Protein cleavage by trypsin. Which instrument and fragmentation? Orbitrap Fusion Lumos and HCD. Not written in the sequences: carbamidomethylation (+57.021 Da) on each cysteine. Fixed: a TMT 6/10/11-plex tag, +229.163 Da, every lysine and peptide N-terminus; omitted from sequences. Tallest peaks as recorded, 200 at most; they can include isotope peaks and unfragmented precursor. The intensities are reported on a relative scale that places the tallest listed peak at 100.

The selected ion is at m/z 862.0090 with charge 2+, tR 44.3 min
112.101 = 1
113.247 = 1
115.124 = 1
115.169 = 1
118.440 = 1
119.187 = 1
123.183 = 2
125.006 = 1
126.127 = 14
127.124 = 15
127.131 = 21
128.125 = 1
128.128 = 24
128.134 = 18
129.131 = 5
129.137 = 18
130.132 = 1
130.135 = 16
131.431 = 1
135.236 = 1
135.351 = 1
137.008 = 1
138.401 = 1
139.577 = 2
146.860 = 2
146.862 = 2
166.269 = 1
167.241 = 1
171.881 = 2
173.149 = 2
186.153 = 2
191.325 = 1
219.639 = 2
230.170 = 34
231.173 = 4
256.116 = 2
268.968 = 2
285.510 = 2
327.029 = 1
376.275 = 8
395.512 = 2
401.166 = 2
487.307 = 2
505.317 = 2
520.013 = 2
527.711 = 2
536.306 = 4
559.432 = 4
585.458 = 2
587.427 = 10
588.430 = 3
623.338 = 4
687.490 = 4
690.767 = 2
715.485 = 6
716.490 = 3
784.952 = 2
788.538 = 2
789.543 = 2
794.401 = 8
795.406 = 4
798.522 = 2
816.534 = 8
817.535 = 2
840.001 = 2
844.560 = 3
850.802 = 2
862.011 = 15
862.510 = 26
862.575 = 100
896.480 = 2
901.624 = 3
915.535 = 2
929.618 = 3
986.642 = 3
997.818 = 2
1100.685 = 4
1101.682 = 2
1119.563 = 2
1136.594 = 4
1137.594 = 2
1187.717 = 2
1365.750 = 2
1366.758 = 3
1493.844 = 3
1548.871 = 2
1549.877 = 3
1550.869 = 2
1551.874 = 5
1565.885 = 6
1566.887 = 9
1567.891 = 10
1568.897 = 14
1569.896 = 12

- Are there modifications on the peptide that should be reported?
  No.

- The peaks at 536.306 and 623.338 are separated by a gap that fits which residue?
  The two peaks differ by 87.032; this matches serine (S), residue mass 87.032.

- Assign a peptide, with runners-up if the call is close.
    KQTIGNSCK (99%)

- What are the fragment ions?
  y1 376.275, y2 536.306, y3 623.338, y5 794.401, y8 1136.594, b1 587.427, b2 715.485, b3 816.534, b4 929.618, b5 986.642, b6 1100.685, b7 1187.717, y8-NH3 1119.563, b3-H2O 798.522, a1 559.432, a2 687.490, a3 788.538, a4 901.624, parent^2+ 862.011, cleaved tag 230.170, tag reporter 126.127, tag reporter 127.124, tag reporter 127.131, tag reporter 128.125, tag reporter 128.128, tag reporter 128.134, tag reporter 129.131, tag reporter 129.137, tag reporter 130.132, tag reporter 130.135, cleaved tag isotope 231.173, b1 isotope 588.430, b2 isotope 716.490, y5 isotope 795.406, b3 isotope 817.535, parent^2+ isotope 862.510, b6 isotope 1101.682, y8 isotope 1137.594

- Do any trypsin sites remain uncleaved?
  Missed sites: 1, after K1.